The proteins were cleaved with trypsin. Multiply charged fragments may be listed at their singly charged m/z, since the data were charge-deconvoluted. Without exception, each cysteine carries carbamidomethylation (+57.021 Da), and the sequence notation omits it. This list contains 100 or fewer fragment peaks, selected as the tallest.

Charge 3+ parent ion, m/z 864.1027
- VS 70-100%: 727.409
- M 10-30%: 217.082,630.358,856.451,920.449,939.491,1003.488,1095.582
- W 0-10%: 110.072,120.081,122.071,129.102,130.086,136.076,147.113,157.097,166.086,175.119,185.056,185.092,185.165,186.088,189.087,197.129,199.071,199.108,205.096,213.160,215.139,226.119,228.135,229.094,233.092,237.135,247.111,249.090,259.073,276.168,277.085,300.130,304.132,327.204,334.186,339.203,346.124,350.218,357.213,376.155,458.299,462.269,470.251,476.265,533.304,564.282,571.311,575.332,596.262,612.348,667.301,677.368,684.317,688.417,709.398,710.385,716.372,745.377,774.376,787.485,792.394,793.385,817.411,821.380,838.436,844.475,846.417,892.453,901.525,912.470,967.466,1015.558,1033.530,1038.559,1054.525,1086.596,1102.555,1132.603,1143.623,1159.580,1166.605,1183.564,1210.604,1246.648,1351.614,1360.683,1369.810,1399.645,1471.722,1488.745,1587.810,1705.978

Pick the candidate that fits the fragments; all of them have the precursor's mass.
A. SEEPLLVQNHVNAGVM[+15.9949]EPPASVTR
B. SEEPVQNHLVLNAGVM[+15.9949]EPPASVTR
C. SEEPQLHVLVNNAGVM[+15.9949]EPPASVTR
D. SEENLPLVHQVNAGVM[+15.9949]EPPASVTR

SEEPQLHVLVNNAGVM[+15.9949]EPPASVTR, listed as C. Matched ions (b and y): 17 for A, 17 for B, 22 for C and 17 for D.

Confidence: firm
Explained peaks:
- imm. H, 110.072
- internal-GV-CO, 129.102
- internal-GV, 157.097
- y1, 175.119
- internal-VL-CO, 185.165
- internal-NA, 186.088
- a2, 189.087
- b2-H2O, 199.071
- internal-VL, 213.160
- b2, 217.082
- internal-PQ, 226.119
- internal-AGV, 228.135
- internal-NN, 229.094
- internal-HV, 237.135
- internal-VM[+15.9949], 247.111
- internal-M[+15.9949]E-CO, 249.090
- internal-M[+15.9949]E-H2O, 259.073
- y2, 276.168
- internal-M[+15.9949]E, 277.085
- internal-NNA, 300.130
- internal-GVM[+15.9949], 304.132
- internal-LVN, 327.204
- internal-PQL, 339.203
- b3, 346.124
- internal-LHV, 350.218
- internal-VM[+15.9949]E, 376.155
- y4, 462.269
- internal-PQLH, 476.265
- y5, 533.304
- internal-PQLHV, 575.332
- y6-H2O, 612.348
- y6, 630.358
- b6-NH3, 667.301
- b6, 684.317
- internal-PQLHVL, 688.417
- y7-H2O, 709.398
- y7-NH3, 710.385
- b13++, 716.372
- y7, 727.409
- a7, 793.385
- b7, 821.380
- y8-H2O, 838.436
- y8, 856.451
- a8, 892.453
- b8, 920.449
- y9-CH4SO, 939.491
- y9, 1003.488
- b9, 1033.530
- y10-CH4SO, 1038.559
- y11-CH4SO, 1095.582
- y10, 1102.555
- b10, 1132.603
- y11, 1159.580
- b11, 1246.648
- b12, 1360.683
- b14-NH3, 1471.722
- b14, 1488.745
- b15, 1587.810